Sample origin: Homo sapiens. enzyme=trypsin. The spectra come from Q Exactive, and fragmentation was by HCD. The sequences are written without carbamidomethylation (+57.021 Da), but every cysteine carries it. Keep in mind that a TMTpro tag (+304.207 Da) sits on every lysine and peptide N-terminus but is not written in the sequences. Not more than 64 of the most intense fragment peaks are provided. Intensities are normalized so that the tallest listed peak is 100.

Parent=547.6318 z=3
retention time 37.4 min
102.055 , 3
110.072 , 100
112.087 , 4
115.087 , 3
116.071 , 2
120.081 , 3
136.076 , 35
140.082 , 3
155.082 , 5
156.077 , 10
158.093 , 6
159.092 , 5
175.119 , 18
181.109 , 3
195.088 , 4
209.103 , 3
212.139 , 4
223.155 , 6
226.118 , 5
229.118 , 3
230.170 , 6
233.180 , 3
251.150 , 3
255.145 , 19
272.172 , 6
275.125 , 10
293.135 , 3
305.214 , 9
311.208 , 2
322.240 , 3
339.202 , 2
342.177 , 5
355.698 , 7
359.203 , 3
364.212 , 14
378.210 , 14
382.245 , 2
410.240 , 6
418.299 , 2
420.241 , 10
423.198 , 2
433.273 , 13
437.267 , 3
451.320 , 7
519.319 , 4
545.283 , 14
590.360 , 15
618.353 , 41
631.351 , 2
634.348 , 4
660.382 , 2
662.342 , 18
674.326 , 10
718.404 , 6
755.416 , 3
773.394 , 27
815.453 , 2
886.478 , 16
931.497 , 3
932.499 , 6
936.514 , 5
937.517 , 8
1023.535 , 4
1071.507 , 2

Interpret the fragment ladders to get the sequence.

A neutral mass of 1639.874 Da follows from the precursor at m/z 547.6318 with charge 3+.

y ladder as read from the C-terminus, with water plus a proton (19.018) as the base:
y1 175.119: +156.101 = R
y2 272.172: +97.053 = P
y3 359.203: +87.031 = S
y4 545.283: +186.080 = W
y5 674.326: +129.043 = E
y6 773.394: +99.068 = V
y7 886.478: +113.084 = L/I
y8 1023.535: +137.057 = H
Subtracting the last y ion from MH+: 617.35 = unidentified residues

b series (read from the N-terminus; start 1.007, a proton):
b1 433.273: +432.266 = Q with the terminal +304.21
b3 618.353: +185.080 = a gap consistent with A + N, or G + Q
b4 755.416: +137.063 = H

Combined: Q[185.080 Da]HLVEWSPR. These steps give only the mass of each gap. L is written for L/I.

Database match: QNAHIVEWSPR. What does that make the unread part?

185.080: NA, 185.080 by calculation
The whole peptide comes to 1639.876 Da, against 1639.874 measured.

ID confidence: near certain, 99%
Fragment matches:
  175.119 y1
  272.172 y2
  359.203 y3
  545.283 y4
  674.326 y5
  773.394 y6
  886.478 y7
  1023.535 y8
  433.273 b1
  618.353 b3
  755.416 b4
  378.210 b4++
  158.093 y1-NH3
  255.145 y2-NH3
  342.177 y3-NH3
  519.319 a2
  590.360 a3
  181.109 int(AH-CO)
  209.103 int(AH)
  223.155 int(HI-CO)
  229.118 int(VE)
  251.150 int(HI)
  102.055 imm E
  110.072 imm H
  112.087 imm R-NH3
  159.092 imm W
  305.214 whole tag